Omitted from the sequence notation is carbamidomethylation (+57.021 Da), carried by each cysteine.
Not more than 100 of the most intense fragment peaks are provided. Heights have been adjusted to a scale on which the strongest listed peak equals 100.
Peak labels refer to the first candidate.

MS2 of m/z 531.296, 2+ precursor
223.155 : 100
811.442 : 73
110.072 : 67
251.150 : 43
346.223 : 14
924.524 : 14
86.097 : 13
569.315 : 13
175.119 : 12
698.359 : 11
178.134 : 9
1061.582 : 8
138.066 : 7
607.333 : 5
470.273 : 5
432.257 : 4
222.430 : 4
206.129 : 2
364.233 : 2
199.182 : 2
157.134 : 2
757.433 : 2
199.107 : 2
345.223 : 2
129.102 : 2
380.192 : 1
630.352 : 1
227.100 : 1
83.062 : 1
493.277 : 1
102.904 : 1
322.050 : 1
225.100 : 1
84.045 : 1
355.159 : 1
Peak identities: {"175.12": "y1 +R", "345.22": "y3 +GI", "432.26": "y4 +S", "569.32": "y5 +H", "698.36": "y6 +E", "811.44": "y7 +L", "924.52": "y8 +I", "251.15": "b2 +HI", "364.23": "b3 +L", "493.28": "b4 +E", "346.22": "b3-H2O", "223.16": "a2", "1061.58": "prec", "225.10": "HS internal", "380.19": "LEH internal", "84.05": "Imm-E-H2O", "86.10": "Imm-L/I", "110.07": "Imm-H"}
Candidate: HILEHSGIR (99%)
Modified residues: none
Chemical formula: C46H76N16O13
Theoretical neutral mass: 1060.5778 Da
Share of listed intensity explained: 89%
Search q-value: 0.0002

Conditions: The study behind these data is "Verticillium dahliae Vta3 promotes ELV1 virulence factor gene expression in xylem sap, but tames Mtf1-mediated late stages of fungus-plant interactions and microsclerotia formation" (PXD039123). Sampled organism(s): Verticillium dahliae JR2. Experimental condition: strain: JR2; material: mycelium; medium: potato dextrose medium; time: 5 days growth; extract: GFP-Trap pull-down eluate. Enzymatic digestion was performed using trypsin. MS instrument: Q Exactive HF. Fragments with a clear isotope pattern were recalculated as singly charged ions.